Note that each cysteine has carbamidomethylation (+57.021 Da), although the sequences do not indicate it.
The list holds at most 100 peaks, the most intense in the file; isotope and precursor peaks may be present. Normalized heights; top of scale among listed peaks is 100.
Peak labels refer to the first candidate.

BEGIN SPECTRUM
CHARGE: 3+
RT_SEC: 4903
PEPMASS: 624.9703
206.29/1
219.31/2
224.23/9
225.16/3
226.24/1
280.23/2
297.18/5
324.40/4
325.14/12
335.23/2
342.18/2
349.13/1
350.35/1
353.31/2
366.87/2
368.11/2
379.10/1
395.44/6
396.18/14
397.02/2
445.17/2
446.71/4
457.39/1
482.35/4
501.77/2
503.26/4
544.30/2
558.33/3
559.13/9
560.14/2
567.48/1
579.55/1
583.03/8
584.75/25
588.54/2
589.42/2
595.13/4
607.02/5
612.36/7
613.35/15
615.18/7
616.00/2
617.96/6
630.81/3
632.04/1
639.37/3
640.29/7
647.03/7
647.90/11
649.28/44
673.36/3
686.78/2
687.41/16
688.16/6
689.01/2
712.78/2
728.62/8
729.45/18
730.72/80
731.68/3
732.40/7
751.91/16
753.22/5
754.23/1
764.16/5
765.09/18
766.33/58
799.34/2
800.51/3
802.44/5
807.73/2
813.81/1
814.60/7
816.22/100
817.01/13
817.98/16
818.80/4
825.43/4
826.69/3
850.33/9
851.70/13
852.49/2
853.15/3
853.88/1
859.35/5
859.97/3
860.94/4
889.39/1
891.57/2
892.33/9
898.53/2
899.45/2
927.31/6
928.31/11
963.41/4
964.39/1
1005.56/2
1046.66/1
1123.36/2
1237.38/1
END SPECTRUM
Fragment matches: {"224.23": "y2 +AK(+6)", "353.31": "y3 +E", "732.40": "y6 +HLE", "892.33": "y7 +C", "446.71": "y7++", "1005.56": "y8 +L", "503.26": "y8++", "584.75": "y9++ +Y", "649.28": "y10++ +E", "730.72": "y11++ +Y", "766.33": "y12++ +A", "816.22": "y13++ +V", "825.43": "b13++", "860.94": "b14++ +A", "325.14": "b3-NH3", "396.18": "b4-NH3", "558.33": "b5-H2O", "559.13": "b5-NH3", "850.33": "b7-H2O", "751.91": "b12-H2O++", "687.41": "b6-H2O or b11-H2O++", "397.02": "b4-NH3 iso1", "560.14": "b5-NH3 iso1"}
Top hit: QNVAYEYLCHLEEAK(+6) (confident)
Mods: a heavy SILAC label on K15; Matched intensity: 57%; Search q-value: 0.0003; Stretches of unproven order: Q1-N2, H10-E12

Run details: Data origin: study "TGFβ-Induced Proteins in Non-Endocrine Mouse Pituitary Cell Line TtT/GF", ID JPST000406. Material from Mus musculus was analysed. Experimental condition: strain: TtT/GF; material: cultured cells; silac mix: vehicle (light) and SB431542 TGFβ receptor I inhibitor (heavy); fraction: fraction 5. Enzyme used for proteolysis: trypsin. MS instrument: LTQ Orbitrap. Fragment m/z values are accurate only to about 0.5.